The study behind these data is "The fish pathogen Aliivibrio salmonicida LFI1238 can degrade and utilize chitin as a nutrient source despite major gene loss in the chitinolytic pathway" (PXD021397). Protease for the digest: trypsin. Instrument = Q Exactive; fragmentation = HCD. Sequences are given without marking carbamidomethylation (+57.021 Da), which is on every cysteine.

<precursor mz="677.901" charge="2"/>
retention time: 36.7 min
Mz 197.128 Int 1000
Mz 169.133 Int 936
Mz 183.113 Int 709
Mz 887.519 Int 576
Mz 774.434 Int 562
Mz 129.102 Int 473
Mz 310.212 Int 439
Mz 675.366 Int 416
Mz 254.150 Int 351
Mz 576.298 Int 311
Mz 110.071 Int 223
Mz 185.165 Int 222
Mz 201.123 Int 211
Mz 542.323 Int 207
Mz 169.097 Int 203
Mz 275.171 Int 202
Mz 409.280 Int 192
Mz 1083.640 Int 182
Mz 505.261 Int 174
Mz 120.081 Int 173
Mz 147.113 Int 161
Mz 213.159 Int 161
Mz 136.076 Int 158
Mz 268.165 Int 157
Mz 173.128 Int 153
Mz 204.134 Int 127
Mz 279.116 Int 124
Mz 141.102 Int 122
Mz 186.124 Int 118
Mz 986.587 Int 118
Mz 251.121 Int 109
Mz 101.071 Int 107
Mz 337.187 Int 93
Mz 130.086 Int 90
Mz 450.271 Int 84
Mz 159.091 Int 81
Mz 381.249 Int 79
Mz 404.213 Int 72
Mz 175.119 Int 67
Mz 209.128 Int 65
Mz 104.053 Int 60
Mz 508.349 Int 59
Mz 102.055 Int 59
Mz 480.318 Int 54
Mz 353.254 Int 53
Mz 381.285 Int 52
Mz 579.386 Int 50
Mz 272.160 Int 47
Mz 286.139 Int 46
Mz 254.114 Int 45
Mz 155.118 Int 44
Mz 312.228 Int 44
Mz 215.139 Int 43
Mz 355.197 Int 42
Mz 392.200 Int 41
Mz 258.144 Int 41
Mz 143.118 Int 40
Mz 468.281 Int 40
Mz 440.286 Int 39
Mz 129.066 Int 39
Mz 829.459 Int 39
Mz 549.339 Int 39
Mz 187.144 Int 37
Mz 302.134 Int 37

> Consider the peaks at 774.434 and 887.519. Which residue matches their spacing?
The match is leucine or isoleucine (L/I): gap 113.085, residue mass 113.084.

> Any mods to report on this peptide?
No modification to report.

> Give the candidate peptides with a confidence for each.
1. LSAPVIVVATEAGK [very high]

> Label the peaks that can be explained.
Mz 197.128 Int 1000 internal-PV
Mz 169.133 Int 936 internal-PV-CO
Mz 183.113 Int 709 b2-H2O
Mz 887.519 Int 576 y9
Mz 774.434 Int 562 y8
Mz 129.102 Int 473 y1-H2O
Mz 310.212 Int 439 internal-PVI
Mz 675.366 Int 416 y7
Mz 254.150 Int 351 b3-H2O
Mz 576.298 Int 311 y6
Mz 110.071 Int 223 n/a
Mz 185.165 Int 222 internal-VI-CO
Mz 201.123 Int 211 b2
Mz 542.323 Int 207 y11²⁺
Mz 169.097 Int 203 internal-AP
Mz 275.171 Int 202 y3
Mz 409.280 Int 192 internal-PVIV
Mz 1083.640 Int 182 y11
Mz 505.261 Int 174 y5
Mz 120.081 Int 173 n/a
Mz 147.113 Int 161 y1
Mz 213.159 Int 161 internal-VI
Mz 136.076 Int 158 n/a
Mz 268.165 Int 157 internal-APV
Mz 173.128 Int 153 a2
Mz 204.134 Int 127 y2
Mz 279.116 Int 124 n/a
Mz 141.102 Int 122 internal-AP-CO
Mz 186.124 Int 118 y2-H2O
Mz 986.587 Int 118 y10
Mz 251.121 Int 109 n/a
Mz 101.071 Int 107 internal-AG-CO
Mz 337.187 Int 93 n/a
Mz 130.086 Int 90 y1-NH3
Mz 450.271 Int 84 b5-H2O
Mz 159.091 Int 81 n/a
Mz 381.249 Int 79 internal-APVI
Mz 404.213 Int 72 y4
Mz 175.119 Int 67 n/a
Mz 209.128 Int 65 n/a
Mz 104.053 Int 60 n/a
Mz 508.349 Int 59 internal-PVIVV
Mz 102.055 Int 59 immonium E
Mz 480.318 Int 54 n/a
Mz 353.254 Int 53 n/a
Mz 381.285 Int 52 n/a
Mz 579.386 Int 50 internal-PVIVVA
Mz 272.160 Int 47 b3
Mz 286.139 Int 46 n/a
Mz 254.114 Int 45 n/a
Mz 155.118 Int 44 n/a
Mz 312.228 Int 44 internal-VIV
Mz 215.139 Int 43 n/a
Mz 355.197 Int 42 internal-SAPV
Mz 392.200 Int 41 n/a
Mz 258.144 Int 41 y3-NH3
Mz 143.118 Int 40 n/a
Mz 468.281 Int 40 b5
Mz 440.286 Int 39 a5
Mz 129.066 Int 39 internal-AG
Mz 829.459 Int 39 n/a
Mz 549.339 Int 39 n/a
Mz 187.144 Int 37 n/a
Mz 302.134 Int 37 internal-ATE

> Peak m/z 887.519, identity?
The identity of the m/z 887.519 peak is y9: the last 9 residues (IVVATEAGK), charge 1+.

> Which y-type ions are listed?
y1, y2, y3, y4, y5, y6, y7, y8, y9, y10 and y11.

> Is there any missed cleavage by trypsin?
No.

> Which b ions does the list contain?
b2, b3 and b5.